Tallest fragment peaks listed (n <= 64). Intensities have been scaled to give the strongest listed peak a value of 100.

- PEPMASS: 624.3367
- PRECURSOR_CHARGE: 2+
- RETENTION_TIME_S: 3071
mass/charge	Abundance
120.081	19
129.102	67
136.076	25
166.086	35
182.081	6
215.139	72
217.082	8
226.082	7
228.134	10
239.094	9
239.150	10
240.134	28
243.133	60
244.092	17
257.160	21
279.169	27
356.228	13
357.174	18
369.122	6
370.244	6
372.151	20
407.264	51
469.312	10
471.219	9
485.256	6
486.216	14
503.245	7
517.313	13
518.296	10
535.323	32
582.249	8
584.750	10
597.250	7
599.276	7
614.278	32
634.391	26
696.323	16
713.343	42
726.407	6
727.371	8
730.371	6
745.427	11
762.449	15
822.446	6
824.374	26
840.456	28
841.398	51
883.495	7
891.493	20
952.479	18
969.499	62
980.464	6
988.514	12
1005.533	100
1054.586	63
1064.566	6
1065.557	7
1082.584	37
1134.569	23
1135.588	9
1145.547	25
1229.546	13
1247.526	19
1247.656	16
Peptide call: LENEQVQKLF [0.99]
Modifications: none | Elemental formula: C56H90N14O18 | Error: +2.5 ppm | Bonds covered: 9 of 9 | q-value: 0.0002 | Protein: GRIP and coiled-coil domain-containing protein 2 (GCC2, Q8IWJ2) | Protein positions: 745-754 | Protein's organism: Homo sapiens | Neutral mass: 1246.659 Da
Explained peaks: y1 166.086; y2 279.169; y3 407.264; y4 535.323; y5 634.391; y6 762.449; y7 891.493; y8 1005.533; y9 1134.569; b2 243.133; b3 357.174; b4 486.216; b5 614.278; b6 713.343; b7 841.398; b8 969.499; b8++ 485.256; b9 1082.584; y4-H2O 517.313; y4-NH3 518.296; y6-NH3 745.427; y8-NH3 988.514; b5-NH3 597.250; b6-NH3 696.323; b7-NH3 824.374; b8-NH3 952.479; b9-H2O 1064.566; b9-NH3 1065.557; a2 215.139; a9 1054.586; precursor 1247.656; EN-H2O internal 226.082; QV internal 228.134; EN internal 244.092; QK internal 257.160; VQK internal 356.228; QKL internal 370.244; NEQ internal 372.151; VQKL internal 469.312; NEQV internal 471.219; immonium F 120.081

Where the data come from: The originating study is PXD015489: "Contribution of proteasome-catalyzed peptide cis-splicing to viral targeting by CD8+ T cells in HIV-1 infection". Sample source (organism): Homo sapiens. Conditions of this sample: strain: C8166; material: T cell line cells; treatment: HIV-1 IIIB infection; extract: HLA class I-bound peptides (W6/32 immunoprecipitation). Was there a digestion step? No, the peptides were measured without protease treatment. For these measurements the instrument was Orbitrap Fusion Lumos.